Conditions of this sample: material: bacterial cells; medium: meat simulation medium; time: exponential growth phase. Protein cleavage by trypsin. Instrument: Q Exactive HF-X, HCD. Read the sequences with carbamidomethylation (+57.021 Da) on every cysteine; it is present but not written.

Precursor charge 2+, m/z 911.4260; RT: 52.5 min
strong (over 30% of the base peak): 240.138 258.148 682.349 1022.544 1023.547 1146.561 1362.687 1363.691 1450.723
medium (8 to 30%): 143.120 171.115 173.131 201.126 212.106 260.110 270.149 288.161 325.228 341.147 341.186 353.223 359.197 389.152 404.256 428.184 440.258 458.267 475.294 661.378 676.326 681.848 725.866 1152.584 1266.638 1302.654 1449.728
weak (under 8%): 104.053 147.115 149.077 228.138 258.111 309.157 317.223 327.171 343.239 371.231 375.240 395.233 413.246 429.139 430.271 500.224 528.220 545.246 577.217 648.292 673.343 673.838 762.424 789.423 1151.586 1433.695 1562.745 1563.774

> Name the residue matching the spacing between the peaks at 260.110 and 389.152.
Observed 129.042, residue mass 129.043, matched to glutamate (E).

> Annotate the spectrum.
y3 +SIR (375.240), y7 (789.423), y10 +PME (1146.561), y12 +GV (1302.654), y13 +M (1433.695), y14 +E (1562.745), b2 +MQ (260.110), b3 +E (389.152), b5 +MG (577.217), immonium M (104.053)

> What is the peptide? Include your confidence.
1. MQEMGVPMEIGEDSIR, almost certain
Likely co-fragmented peptide: AVSLSPNEPYTWASGIK/2 at m/z 910.48, with y1 (147.115), b2 (171.115), b3 (258.148), y3 (317.223), b4 (371.231), y4 (404.256), b5 (458.267), y5 (475.294), y6 (661.378), y7 (762.424), y9 (1022.544), y10 (1151.586), y12 (1362.687), y13 (1449.728)